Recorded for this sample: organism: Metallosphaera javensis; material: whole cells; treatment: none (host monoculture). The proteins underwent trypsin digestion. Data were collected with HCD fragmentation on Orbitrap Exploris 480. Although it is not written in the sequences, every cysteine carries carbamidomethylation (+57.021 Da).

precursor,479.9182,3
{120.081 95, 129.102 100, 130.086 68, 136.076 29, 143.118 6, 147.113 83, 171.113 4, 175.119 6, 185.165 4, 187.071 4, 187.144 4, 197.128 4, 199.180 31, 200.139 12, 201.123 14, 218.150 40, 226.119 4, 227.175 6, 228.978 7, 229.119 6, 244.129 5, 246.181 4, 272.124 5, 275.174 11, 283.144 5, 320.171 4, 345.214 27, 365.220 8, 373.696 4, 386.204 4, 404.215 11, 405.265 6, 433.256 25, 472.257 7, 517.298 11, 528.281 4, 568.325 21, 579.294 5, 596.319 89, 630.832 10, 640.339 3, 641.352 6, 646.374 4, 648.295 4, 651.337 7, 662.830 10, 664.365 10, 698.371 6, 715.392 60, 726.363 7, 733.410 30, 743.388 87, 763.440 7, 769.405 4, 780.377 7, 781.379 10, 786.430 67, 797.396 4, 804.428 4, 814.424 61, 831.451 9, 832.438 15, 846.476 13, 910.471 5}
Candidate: IGNDKM(+15.99)VFIEGAK
Reliability: 0.99
Other possibilities: n/a
Mods: oxidation on M6; Molecular formula: C63H104N16O20S; Mass error: -0.4 ppm; Explained intensity: 42%; Precursor neutral mass: 1436.733 Da; Residues whose order the peaks leave open: N3-K5
Fragment matches:
* 129.102 = y1-H2O
* 120.081 = imm F
* 147.113 = y1
* 130.086 = y1-NH3
* 218.150 = y2
* 201.123 = y2-NH3
* 846.476 = y8-CH4SO
* 200.139 = y2-H2O
* 404.215 = y4
* 517.298 = y5
* 275.174 = y3
* 662.830 = y12^2+
* 630.832 = y12-CH4SO^2+
* 664.365 = y6
* 763.440 = y7
* 143.118 = a2
* 910.471 = y8
* 528.281 = b5
* 171.113 = b2
* 386.204 = y4-H2O
Probably co-isolated: RYLYFAK [z=2] - b2 320.171, y3 365.220, b3 433.256, b4 596.319, b5 743.388, y6 804.428, b6 814.424